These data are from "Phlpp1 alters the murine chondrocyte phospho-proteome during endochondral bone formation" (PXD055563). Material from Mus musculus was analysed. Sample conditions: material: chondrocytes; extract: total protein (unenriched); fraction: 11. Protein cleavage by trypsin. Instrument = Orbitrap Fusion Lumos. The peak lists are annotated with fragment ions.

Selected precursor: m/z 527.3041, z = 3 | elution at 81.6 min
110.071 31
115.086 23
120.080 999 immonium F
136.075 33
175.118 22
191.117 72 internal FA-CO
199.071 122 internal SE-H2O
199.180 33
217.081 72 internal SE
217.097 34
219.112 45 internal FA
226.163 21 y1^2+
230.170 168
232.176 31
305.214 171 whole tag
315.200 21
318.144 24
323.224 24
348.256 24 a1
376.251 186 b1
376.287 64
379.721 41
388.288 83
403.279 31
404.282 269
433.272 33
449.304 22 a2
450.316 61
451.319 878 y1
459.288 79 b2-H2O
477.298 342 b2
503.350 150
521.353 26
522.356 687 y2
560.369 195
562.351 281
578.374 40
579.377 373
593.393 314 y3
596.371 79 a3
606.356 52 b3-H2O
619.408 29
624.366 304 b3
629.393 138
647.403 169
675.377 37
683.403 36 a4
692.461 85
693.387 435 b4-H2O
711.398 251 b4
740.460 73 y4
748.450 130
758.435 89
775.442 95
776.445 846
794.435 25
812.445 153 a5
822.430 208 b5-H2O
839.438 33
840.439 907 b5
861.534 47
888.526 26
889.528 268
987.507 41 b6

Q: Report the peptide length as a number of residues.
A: The peptide has 9 residues.

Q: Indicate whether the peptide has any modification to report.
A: Yes, modified as follows: a TMTpro tag on the N-terminus and a TMTpro tag on K9.

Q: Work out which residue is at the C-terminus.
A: That is lysine (K).

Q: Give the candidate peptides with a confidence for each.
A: (+304.21)-ATFSEFAAK(+304.21) [99%]
Probable second peptide in the scan: (+304.21)-VVGSELIQK(+304.21) (3+), giving 503.350 b2 | 560.369 b3 | 579.377 y2 | 647.403 b4 | 692.461 y3 | 776.445 b5 | 889.528 b6